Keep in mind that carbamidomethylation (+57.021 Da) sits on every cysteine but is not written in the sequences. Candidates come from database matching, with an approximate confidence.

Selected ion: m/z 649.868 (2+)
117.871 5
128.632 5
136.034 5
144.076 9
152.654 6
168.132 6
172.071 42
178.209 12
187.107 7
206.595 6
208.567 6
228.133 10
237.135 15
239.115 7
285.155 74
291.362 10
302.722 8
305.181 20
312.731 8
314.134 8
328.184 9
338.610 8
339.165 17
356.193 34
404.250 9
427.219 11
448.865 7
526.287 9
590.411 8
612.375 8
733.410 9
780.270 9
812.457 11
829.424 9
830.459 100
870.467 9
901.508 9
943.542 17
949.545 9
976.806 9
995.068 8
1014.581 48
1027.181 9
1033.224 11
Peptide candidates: {"NGIAIPTDLVTGK": "almost certain"}
Modified residues: none
Calculated monoisotopic mass: 1297.7242 Da
Intensity explained: 66%
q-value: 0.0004
From protein: Na+/solute symporter (Fjoh_4818, A5FAF9)
Location: 305-317
Order taken from the database: N1-G2, T7-L9, T11-K13
Annotated peaks:
| m/z | ion |
|---|---|
| 144.076 | a2 |
| 172.071 | b2 |
| 187.107 | y2-17 |
| 285.155 | b3 |
| 305.181 | y3 |
| 314.134 | internal PTD |
| 328.184 | internal DLV |
| 339.165 | b4-17 |
| 356.193 | b4 |
| 404.250 | y4 |
| 427.219 | internal IPTD |
| 526.287 | internal PTDLV |
| 733.410 | y7 |
| 812.457 | y8-18 |
| 830.459 | y8 |
| 943.542 | y9 |
| 1014.581 | y10 |

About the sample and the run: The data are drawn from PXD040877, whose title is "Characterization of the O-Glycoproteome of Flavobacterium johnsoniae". Source organism: Flavobacterium johnsoniae UW101. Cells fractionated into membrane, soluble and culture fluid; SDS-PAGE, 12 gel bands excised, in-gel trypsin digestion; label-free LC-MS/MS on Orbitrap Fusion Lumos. The sample: strain: UW101; extract: SDS-PAGE gel bands, trypsin digest. Digested with trypsin. Mass spectrometer: Orbitrap Fusion Lumos.